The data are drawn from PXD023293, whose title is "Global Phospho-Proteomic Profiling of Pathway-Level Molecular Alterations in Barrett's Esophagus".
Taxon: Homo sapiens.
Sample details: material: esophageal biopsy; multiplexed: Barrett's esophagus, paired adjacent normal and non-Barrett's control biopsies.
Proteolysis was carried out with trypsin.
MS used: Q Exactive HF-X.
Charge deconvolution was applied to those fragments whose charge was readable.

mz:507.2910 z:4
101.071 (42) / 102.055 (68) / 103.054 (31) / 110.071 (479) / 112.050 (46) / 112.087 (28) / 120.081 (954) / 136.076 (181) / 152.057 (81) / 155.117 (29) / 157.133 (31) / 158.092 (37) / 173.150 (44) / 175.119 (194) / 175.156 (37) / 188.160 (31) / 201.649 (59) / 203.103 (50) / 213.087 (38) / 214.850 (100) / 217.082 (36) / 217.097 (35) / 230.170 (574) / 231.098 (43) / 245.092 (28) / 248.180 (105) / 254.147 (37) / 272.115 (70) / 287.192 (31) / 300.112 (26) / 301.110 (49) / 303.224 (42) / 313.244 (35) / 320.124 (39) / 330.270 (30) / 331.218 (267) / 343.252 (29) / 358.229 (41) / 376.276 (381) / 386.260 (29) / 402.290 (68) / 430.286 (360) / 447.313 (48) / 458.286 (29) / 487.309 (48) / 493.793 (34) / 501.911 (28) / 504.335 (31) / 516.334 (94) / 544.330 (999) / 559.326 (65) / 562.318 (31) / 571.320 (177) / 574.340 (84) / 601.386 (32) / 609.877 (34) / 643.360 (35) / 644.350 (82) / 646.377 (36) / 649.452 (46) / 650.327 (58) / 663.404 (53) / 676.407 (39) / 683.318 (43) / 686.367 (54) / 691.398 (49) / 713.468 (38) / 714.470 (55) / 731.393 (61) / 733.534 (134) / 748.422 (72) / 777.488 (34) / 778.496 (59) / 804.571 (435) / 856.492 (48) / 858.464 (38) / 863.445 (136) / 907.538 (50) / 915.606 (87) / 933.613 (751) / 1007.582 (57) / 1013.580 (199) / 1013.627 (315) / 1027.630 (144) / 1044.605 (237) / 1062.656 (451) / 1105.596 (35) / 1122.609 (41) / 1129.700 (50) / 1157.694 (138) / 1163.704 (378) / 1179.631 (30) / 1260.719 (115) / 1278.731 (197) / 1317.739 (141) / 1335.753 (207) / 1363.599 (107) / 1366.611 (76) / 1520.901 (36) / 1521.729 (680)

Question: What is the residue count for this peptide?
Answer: Its length is 12 residues.

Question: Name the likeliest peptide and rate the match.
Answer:
  (tmt)-TVNFGDTEEAK(tmt)K(tmt) (prob. 99%)

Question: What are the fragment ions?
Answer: Imm-E 102.055, Imm-F 120.081, int. TE-CO 203.103, int. TE-H2O 213.087, int. DT 217.082, intact tag 230.170, int. TE 231.098, a_1 303.224, int. FGD 320.124, b_1 331.218, y_1 376.276, a_2 402.290, b_2 430.286, a_3 516.334, b_3 544.330, a_4 663.404, b_4 691.398, b_5-NH3 731.393, y_2 733.534, b_5 748.422, y_3 804.571, b_6 863.445, y_4-H2O 915.606, y_4 933.613, p++ 1013.580, y_5 1062.656, y_6 1163.704, y_7-H2O 1260.719, y_7 1278.731, y_8-H2O 1317.739, y_8 1335.753